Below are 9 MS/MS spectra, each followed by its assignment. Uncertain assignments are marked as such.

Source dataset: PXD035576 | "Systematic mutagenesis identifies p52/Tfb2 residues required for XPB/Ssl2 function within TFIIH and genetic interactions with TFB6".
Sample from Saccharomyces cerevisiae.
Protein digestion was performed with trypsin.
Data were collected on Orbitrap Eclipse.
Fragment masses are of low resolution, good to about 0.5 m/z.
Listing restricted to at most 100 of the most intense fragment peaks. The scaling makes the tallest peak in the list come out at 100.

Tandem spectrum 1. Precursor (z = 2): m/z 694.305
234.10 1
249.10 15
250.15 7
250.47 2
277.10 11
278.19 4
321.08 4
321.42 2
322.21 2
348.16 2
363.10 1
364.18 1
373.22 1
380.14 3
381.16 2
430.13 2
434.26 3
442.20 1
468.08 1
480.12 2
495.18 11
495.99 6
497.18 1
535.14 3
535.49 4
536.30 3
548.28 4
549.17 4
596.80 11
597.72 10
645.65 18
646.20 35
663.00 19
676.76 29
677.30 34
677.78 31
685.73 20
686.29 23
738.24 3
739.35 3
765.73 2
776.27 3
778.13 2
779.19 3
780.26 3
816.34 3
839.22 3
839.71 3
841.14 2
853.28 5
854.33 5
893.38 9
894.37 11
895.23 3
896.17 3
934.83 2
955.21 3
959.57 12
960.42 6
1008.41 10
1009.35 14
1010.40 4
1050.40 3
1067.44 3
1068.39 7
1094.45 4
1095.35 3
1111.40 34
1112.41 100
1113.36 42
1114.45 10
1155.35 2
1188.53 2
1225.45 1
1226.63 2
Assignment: YICDNQ[+0.9840]DTISSK (prob. 65%); or YICDN[+0.9840]QDTISSK (prob. 25%)
Protein match: Albumin (ALB, P02769)
Fragment annotation (first sequence):
234.10,y(2)
249.10,a(2)
277.10,b(2)
321.08,y(3)
380.14,b(3)
434.26,y(4)
495.18,b(4)
535.14,y(5)
686.29,precursor-NH3(2+)
738.24,b(6)
853.28,b(7)
893.38,y(8)
1008.41,y(9)
1050.40,b(9)-NH3
1067.44,b(9)
1094.45,y(10)-NH3
1095.35,y(10)-NH3 isotope
1111.40,y(10)

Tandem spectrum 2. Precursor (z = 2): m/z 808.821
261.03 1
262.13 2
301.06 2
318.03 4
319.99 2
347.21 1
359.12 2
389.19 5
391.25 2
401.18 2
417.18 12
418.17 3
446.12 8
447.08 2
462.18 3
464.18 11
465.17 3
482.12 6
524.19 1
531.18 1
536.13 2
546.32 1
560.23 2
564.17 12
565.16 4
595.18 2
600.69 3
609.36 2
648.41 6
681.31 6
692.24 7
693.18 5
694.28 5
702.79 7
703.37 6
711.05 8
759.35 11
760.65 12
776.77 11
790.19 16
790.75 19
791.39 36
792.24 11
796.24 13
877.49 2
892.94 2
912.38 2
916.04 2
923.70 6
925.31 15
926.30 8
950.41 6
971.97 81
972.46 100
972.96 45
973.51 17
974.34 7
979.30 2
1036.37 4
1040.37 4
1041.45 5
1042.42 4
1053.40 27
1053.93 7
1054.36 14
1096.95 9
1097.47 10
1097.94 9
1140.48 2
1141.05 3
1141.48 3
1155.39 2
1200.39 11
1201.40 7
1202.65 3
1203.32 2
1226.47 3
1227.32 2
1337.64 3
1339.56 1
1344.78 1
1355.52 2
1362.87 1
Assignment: YN[-17.0265]GVFQECCQAEDK (prob. 35%); or other (prob. 65%)
Fragment annotation:
261.03,b(2)
262.13,y(2)
301.06,b(3)-NH3
318.03,b(3)
389.19,a(4)
417.18,b(4)
418.17,b(4) isotope
462.18,y(4)
564.17,b(5)
565.16,b(5) isotope
600.69,y(10)(2+)
692.24,b(6)
796.24,y(7)
925.31,y(8)
926.30,y(8) isotope
1036.37,y(9)-NH3
1053.40,y(9)
1155.39,b(10)
1200.39,y(10)
1201.40,y(10) isotope
1226.47,b(11)
1227.32,b(11) isotope
1355.52,b(12)

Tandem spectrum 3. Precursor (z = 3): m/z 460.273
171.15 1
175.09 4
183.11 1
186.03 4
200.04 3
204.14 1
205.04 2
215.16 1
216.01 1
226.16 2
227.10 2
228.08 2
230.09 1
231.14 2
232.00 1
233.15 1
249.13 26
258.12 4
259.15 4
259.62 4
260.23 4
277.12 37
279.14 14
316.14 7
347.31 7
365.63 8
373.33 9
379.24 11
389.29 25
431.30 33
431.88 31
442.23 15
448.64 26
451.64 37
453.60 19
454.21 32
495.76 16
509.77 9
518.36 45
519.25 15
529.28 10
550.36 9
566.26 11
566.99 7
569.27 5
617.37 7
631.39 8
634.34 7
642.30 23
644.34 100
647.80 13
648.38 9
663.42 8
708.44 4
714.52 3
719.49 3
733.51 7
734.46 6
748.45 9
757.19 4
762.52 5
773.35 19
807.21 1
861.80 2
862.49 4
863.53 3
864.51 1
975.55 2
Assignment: KPPLPTNIEITR (prob. 99%)
Molecular formula: C62H107N17O18
Backbone bonds with an ion: 6 of 11
Protein match: Vacuolar transporter chaperone complex subunit 4 (VTC4, P47075)
Fragment annotation:
175.09,y(1)
259.15,y(2)-NH3
373.33,y(6)(2+)
389.29,y(3)
431.30,b(8)(2+)
454.21,precursor-H2O(3+)
495.76,b(9)(2+)
518.36,y(4)
519.25,y(4) isotope
529.28,y(9)(2+)
631.39,y(5)
634.34,b(6)
748.45,b(7)

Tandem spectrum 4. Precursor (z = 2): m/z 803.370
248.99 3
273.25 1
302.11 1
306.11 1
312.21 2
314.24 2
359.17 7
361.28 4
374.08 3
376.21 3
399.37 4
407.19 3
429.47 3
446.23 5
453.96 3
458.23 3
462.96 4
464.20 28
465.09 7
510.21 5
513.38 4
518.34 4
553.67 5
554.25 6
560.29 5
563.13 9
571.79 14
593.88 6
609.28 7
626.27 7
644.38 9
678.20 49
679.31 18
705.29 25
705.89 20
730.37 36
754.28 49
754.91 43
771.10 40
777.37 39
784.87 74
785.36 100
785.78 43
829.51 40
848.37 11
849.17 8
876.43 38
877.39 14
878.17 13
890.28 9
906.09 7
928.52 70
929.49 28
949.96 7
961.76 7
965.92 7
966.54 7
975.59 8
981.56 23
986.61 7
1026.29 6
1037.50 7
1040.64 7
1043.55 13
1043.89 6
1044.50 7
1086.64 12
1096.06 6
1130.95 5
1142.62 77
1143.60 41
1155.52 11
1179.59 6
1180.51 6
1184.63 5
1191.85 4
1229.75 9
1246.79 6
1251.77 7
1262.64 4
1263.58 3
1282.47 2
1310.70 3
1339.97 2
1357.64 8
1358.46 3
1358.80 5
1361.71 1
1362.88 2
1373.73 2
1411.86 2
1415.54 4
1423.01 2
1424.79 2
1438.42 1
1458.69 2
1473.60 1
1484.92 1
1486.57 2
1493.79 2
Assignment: TPEVTCVVVDVSQDD (prob. 85%); or other (prob. 15%)
Fragment annotation:
248.99,y(2)
359.17,y(3)-H2O
446.23,y(4)-H2O
464.20,y(4)
465.09,y(4) isotope
510.21,b(5)-H2O
563.13,y(5)
678.20,y(6)
679.31,y(6) isotope
730.37,b(7)
777.37,y(7)
829.51,b(8)
876.43,y(8)
877.39,y(8) isotope
928.52,b(9)
929.49,b(9) isotope
975.59,y(9)
1043.55,b(10)
1142.62,b(11)
1143.60,b(11) isotope
1179.59,y(11)
1229.75,b(12)
1357.64,b(13)
1358.46,b(13) isotope

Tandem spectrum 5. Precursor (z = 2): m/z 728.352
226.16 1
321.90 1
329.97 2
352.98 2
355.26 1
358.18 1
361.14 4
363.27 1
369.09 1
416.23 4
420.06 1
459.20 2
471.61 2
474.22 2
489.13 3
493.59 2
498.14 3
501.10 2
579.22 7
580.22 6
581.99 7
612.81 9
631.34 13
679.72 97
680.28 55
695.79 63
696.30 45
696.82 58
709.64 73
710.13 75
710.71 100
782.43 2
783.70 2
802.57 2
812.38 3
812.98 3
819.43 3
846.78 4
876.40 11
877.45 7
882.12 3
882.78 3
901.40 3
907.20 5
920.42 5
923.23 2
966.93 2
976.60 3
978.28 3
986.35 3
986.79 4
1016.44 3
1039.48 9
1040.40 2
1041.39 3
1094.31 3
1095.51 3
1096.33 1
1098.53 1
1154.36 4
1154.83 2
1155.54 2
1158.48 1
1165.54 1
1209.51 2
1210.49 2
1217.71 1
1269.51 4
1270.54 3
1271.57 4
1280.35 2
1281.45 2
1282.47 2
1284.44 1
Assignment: GKDDYGVM(+15.99)VLADR isolated at M+1 (prob. 90%)
Molecular formula: C61H99N17O22S
Backbone bonds with an ion: 7 of 12
Protein match: General transcription and DNA repair factor IIH helicase subunit XPD/RAD3 (RAD3, P06839)
Fragment annotation:
361.14,y(3)
416.23,b(4)
474.22,y(4)
579.22,b(5)
819.43,y(7)
876.40,y(8)
877.45,y(8) isotope
1039.48,y(9)
1040.40,y(9) isotope
1165.54,b(11)
1269.51,y(11)
1270.54,y(11) isotope

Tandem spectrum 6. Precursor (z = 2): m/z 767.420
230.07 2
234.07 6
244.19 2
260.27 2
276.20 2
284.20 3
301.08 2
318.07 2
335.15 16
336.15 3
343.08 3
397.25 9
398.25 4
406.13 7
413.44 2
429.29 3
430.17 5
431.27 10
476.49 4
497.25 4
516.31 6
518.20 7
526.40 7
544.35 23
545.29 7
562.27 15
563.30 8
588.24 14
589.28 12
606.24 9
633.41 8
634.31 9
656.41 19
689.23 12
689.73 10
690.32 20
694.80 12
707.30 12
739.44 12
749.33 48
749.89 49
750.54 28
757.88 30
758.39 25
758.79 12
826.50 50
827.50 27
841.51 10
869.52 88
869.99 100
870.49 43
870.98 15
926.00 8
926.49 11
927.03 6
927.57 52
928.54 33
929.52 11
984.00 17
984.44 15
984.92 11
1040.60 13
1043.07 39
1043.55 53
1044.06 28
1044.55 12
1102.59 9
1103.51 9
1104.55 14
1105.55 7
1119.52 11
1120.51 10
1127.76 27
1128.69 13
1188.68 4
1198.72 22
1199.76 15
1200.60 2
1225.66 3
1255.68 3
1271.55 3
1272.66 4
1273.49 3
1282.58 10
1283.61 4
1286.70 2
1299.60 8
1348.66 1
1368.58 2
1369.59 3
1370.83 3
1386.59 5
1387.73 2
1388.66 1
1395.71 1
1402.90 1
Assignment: NGYASLTPLLQDLK isolated at M+1 (prob. 99%)
Molecular formula: C69H113N17O22
Backbone bonds with an ion: 6 of 13
Protein match: General transcription and DNA repair factor IIH subunit TFB6 (TFB6, Q08816)
Fragment annotation:
260.27,y(2)
318.07,b(3)-NH3
335.15,b(3)
406.13,b(4)
588.24,b(6)-H2O
606.24,b(6)
690.32,b(7)-NH3
707.30,b(7)
757.88,precursor-H2O(2+)
826.50,y(7)
827.50,y(7) isotope
927.57,y(8)
928.54,y(8) isotope
1040.60,y(9)
1127.76,y(10)
1128.69,y(10) isotope
1198.72,y(11)
1199.76,y(11) isotope
1255.68,b(12)-H2O

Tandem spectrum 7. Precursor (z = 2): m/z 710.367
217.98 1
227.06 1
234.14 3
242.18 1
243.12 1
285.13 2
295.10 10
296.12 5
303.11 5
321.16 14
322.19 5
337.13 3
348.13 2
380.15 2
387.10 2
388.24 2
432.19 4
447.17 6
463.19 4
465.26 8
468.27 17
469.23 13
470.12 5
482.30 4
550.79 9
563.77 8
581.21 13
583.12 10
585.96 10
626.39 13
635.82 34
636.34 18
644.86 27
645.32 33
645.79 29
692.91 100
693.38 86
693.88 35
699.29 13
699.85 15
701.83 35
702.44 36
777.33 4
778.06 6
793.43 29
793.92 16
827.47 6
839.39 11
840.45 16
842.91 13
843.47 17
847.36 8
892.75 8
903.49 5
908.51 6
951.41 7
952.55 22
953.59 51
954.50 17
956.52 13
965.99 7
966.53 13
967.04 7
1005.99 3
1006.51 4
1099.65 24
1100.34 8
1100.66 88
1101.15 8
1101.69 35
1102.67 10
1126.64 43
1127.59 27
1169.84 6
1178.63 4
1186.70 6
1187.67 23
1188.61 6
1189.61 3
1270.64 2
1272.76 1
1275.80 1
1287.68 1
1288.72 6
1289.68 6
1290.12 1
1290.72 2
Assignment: AFIHPSSVLFSTN (prob. 60%); or other (prob. 40%)
Fragment annotation:
234.14,y(2)
303.11,y(3)-H2O
321.16,y(3)
468.27,y(4)
581.21,y(5)
701.83,precursor-H2O(2+)
839.39,b(8)
951.41,y(9)
952.55,b(9)
1099.65,b(10)
1186.70,b(11)
1287.68,b(12)

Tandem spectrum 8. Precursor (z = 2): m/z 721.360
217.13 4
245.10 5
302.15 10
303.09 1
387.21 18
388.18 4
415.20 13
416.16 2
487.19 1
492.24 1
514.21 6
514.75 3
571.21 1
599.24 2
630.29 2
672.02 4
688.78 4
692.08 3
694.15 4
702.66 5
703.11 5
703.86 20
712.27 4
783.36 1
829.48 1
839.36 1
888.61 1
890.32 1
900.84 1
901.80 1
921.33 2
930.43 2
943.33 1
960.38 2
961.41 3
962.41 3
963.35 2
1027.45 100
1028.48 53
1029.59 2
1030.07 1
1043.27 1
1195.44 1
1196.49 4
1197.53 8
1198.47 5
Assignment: MIGIPFQYTESR (prob. 99%)
Molecular formula: C65H100N16O19S
Backbone bonds with an ion: 4 of 11
Protein match: General transcription and DNA repair factor IIH helicase subunit XPD/RAD3 (RAD3, P06839)
Fragment annotation:
217.13,a(2)
302.15,b(3)
387.21,a(4)
415.20,b(4)
416.16,b(4) isotope
492.24,y(4)
514.21,y(8)(2+)
599.24,y(10)(2+)
712.27,precursor-H2O(2+)
1027.45,y(8)
1028.48,y(8) isotope
1197.53,y(10)
1198.47,y(10) isotope

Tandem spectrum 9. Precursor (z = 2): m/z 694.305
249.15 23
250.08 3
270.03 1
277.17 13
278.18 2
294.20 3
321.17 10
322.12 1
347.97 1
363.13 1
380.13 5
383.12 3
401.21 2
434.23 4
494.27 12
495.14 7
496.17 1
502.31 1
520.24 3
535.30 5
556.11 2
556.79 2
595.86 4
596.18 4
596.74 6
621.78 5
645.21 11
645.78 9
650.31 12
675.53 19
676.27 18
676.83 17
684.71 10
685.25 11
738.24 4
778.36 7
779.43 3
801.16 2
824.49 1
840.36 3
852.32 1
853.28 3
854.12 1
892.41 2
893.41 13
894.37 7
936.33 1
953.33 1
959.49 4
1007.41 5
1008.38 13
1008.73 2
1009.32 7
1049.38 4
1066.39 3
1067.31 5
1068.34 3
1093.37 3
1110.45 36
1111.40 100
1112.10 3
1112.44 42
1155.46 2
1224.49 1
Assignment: YICDNQ[+0.9840]DTISSK (prob. 50%); or YICDN[+0.9840]QDTISSK (prob. 40%)
Protein match: Albumin (ALB, P02769)
Fragment annotation (first sequence):
249.15,a(2)
277.17,b(2)
321.17,y(3)
380.13,b(3)
434.23,y(4)
495.14,b(4)
496.17,b(4) isotope
535.30,y(5)
556.11,y(10)(2+)
650.31,y(6)
685.25,precursor-H2O(2+)
738.24,b(6)
853.28,b(7)
854.12,b(7) isotope
893.41,y(8)
894.37,y(8) isotope
936.33,b(8)-H2O
1008.38,y(9)
1049.38,b(9)-H2O
1067.31,b(9)
1068.34,b(9) isotope
1093.37,y(10)-H2O
1111.40,y(10)